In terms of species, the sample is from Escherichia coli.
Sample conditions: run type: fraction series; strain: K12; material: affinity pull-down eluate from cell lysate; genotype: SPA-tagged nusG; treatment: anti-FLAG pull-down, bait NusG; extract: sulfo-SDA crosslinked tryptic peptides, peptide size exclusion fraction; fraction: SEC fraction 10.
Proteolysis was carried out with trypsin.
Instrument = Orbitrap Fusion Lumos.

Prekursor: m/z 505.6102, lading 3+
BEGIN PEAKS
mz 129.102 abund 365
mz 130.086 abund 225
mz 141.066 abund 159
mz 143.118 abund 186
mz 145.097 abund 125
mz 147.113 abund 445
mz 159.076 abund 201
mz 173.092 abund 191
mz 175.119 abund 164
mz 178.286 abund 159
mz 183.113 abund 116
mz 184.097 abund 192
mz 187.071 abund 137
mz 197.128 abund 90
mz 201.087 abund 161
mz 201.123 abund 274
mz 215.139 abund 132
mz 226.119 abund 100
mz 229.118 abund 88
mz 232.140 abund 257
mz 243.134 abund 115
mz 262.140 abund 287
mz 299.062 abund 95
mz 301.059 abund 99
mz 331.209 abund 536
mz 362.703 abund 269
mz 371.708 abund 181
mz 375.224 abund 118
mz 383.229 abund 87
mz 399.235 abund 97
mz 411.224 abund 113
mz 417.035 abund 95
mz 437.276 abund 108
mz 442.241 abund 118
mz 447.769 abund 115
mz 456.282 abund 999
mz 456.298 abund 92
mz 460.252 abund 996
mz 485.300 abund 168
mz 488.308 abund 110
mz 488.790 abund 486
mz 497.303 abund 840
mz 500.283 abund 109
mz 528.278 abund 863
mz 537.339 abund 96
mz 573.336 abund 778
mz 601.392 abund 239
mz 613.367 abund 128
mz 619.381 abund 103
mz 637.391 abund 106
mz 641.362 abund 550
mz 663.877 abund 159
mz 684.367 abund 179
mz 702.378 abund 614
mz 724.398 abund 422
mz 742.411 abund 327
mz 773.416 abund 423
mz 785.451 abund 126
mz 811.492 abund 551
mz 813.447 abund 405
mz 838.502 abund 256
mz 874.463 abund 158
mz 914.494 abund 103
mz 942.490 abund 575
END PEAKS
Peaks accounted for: [(175.119, "y1"), (232.140, "y2"), (331.209, "y3"), (460.252, "y4"), (573.336, "y5"), (702.378, "y6"), (773.416, "y7"), (874.463, "y8"), (399.235, "b3"), (528.278, "b4"), (641.362, "b5"), (742.411, "b6"), (371.708, "b6^2"), (813.447, "b7"), (942.490, "b8"), (442.241, "y4-18"), (684.367, "y6-18"), (724.398, "b6-18"), (362.703, "b6-18^2"), (500.283, "a4"), (613.367, "a5"), (785.451, "a7"), (914.494, "a8"), (145.097, "TA-28 internal"), (173.092, "TA internal"), (197.128, "IT-18 internal"), (201.087, "AE internal"), (201.123, "EV-28 internal"), (215.139, "IT internal"), (229.118, "EV internal"), (243.134, "IE internal")]
Likeliest peptide: RIEEITAEIEVGR (confidence 99%)
Modifications: none
Calculated mass: 1513.8100 Da
Precursor error: -0.8 ppm
Species: Escherichia coli
Stretches of unproven order: R1-E3